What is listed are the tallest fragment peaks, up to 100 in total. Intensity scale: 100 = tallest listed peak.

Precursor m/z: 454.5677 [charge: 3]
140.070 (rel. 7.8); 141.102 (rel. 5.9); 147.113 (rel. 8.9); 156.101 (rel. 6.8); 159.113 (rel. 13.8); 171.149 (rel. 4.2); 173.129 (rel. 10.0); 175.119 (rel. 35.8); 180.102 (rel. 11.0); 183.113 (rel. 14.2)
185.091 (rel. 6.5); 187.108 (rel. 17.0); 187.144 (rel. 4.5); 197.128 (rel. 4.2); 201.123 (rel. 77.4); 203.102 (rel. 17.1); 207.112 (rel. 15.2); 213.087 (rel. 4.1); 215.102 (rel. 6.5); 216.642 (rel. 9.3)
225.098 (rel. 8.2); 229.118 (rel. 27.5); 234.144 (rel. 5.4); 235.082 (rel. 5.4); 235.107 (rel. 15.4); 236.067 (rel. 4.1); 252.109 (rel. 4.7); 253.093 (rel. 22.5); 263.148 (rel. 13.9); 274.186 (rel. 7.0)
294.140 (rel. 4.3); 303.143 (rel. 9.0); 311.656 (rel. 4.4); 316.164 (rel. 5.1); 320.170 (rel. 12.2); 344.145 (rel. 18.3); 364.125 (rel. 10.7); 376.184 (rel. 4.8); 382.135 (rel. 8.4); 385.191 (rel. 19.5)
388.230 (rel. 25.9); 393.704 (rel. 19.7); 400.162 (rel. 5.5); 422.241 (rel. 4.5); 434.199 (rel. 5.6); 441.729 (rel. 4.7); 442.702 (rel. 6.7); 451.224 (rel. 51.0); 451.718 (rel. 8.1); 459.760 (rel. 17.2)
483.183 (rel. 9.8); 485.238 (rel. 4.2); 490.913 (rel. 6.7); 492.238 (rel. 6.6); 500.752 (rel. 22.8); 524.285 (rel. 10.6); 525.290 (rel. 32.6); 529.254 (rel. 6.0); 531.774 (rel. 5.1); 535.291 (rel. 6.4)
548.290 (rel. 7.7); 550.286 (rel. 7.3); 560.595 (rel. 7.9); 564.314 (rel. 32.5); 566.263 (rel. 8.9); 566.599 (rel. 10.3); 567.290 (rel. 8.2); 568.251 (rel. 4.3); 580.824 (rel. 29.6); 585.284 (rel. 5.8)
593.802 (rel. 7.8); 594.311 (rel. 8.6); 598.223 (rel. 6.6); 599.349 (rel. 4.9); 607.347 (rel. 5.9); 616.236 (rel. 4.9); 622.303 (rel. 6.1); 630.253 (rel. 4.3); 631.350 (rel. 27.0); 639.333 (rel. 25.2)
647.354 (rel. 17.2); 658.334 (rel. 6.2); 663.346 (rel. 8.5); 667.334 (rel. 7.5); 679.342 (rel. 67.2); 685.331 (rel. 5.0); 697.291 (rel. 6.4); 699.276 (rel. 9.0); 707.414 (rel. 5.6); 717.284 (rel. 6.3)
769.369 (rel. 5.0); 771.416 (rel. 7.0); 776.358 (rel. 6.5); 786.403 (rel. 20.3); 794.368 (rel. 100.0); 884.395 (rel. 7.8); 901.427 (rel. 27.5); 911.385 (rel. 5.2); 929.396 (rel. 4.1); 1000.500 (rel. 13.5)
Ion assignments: y1 = 147.11, y5 = 658.33, y6 = 771.42, y8 2+ = 531.77, y9 2+ = 567.29, b2 = 229.12, y6-CH4SO = 707.41, y7-NH3 2+ = 441.73, y9-CH4SO 2+ = 535.29, a2 = 201.12
Suggested sequence: DIAYQLM[Oxidation]HNIK, high, 90%
Calculated mass: 1360.6809 Da | Error: +0.3 ppm | Explained intensity: 12% | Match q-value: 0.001 | Protein match: Alkaline phosphatase, tissue-nonspecific isozyme (ALPL, P09487) | Location: 203-213
Probably co-isolated: TEDHFSVVDFNHNVR (4+), giving y1 = 175.12, y2 = 274.19, y3 = 388.23, b4 = 483.18, y4 = 525.29, b5 = 630.25, y5 = 639.33, b6 = 717.28, y6 = 786.40, y7 = 901.43, y8 = 1000.50

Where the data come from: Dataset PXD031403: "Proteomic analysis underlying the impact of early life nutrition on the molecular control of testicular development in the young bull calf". The origin of the sample is Bos taurus. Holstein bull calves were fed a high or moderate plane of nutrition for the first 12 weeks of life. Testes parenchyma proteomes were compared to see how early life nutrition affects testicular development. The sample: material: testes parenchyma. Enzymatic digestion was performed using trypsin. Instrument: Q Exactive, HCD.